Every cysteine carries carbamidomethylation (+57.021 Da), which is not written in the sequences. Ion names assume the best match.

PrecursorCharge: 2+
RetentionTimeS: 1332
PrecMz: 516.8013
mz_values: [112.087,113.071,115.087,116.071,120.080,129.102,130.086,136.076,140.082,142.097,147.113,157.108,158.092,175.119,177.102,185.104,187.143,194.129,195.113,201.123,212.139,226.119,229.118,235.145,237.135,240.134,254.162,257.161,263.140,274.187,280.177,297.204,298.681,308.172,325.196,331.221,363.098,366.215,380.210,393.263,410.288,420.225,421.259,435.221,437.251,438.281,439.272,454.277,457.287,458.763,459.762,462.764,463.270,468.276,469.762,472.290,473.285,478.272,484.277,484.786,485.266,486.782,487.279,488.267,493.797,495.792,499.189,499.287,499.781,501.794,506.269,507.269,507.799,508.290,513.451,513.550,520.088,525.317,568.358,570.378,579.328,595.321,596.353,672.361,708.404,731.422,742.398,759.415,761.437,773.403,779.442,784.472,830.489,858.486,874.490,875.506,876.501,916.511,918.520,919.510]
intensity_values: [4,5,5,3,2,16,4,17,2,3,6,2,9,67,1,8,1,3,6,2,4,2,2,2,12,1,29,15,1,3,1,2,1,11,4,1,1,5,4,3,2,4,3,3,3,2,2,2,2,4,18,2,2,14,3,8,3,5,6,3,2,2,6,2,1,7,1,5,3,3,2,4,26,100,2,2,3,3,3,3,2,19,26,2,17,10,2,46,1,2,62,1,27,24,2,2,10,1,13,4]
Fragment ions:
112.087  immonium R-NH3
136.076  immonium Y
157.108  y1-H2O
158.092  y1-NH3
175.119  y1
201.123  int. IS
235.145  int. YV-CO
237.135  b2-NH3
254.162  b2
257.161  y2-NH3
263.140  int. YV
274.187  y2
297.204  a3
298.681  b6++
308.172  b3-NH3
325.196  b3
380.210  b7++
410.288  a4
420.225  y3-NH3
421.259  b4-NH3
435.221  int. ISAY
437.251  y3
438.281  b4
459.762  y8-NH3++
468.276  y8++
507.799  p-H2O++
508.290  y4
525.317  b5
568.358  a6
579.328  b6-NH3
595.321  y5
596.353  b6
708.404  y6
731.422  a7
742.398  b7-NH3
759.415  b7
761.437  y7-H2O
779.442  y7
830.489  a8
858.486  b8
918.520  y8-NH3
What it could be:
1. PRAISAYVR [99%]
Formula: C46H77N15O12; Matched intensity: 76%; Bonds covered: 8 of 8

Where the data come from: Conditions of this sample: run type: standard. Peptides were fragmented with HCD. These are synthetic peptides, not a digest.